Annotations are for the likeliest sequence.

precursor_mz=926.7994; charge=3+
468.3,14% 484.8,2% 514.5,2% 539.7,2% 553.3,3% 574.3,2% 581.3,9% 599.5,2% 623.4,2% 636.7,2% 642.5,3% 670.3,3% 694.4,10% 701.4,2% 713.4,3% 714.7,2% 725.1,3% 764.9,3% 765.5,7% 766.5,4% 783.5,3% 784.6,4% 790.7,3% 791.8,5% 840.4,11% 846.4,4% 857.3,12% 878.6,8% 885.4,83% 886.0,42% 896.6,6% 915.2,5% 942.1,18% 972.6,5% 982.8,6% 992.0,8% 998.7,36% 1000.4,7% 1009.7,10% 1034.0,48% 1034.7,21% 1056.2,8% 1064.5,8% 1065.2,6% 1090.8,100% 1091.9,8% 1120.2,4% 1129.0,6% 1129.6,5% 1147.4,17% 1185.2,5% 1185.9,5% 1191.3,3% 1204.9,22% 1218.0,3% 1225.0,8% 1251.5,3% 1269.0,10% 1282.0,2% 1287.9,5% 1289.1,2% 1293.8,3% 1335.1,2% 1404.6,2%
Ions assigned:
| m/z | ion |
|---|---|
| 468.3 | b4-H2O |
| 514.5 | y4 |
| 581.3 | b5-H2O |
| 642.5 | y5 |
| 694.4 | b6-H2O |
| 783.5 | b7 |
| 857.3 | y14²⁺ |
| 878.6 | b8-H2O |
| 885.4 | y15²⁺ |
| 896.6 | b8 |
| 942.1 | y16²⁺ |
| 992.0 | b18-H2O²⁺ |
| 998.7 | y17²⁺ |
| 1009.7 | b9 |
| 1034.0 | y18²⁺ |
| 1090.8 | y19²⁺ |
| 1147.4 | y20²⁺ |
| 1204.9 | y21²⁺ |
| 1269.0 | y22²⁺ |
Peptide: ELQDIIAILGMDELSDEDK[Label:13C(6)15N(2)]QTVER[Label:13C(6)15N(4)] (0.99)
Formula: C104[13C]12H194N24[15N]6O45S
Calculated monoisotopic mass: 2777.3760 Da
Error: +0.1 ppm
Matched intensity: 63%
Bonds covered: 11 of 23
Protein match: ATP synthase subunit beta (atpD, A6QIU7)
Location: 376-399
Precursor neutral mass: 2777.376 Da
Residues whose order the peaks leave open: E1-L2, M11-K19, T21-R24

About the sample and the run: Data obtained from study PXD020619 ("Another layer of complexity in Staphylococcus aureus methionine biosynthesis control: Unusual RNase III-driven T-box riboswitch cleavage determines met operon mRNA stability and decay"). Source organism: Staphylococcus aureus subsp. aureus str. Newman. Sample details: strain: Newman; material: cells; medium: chemically defined medium without methionine; treatment: methionine addition after methionine deprivation; dose: 10 mM methionine. Protease used: trypsin. Low-resolution MS/MS; allow 0.5 m/z on fragment masses.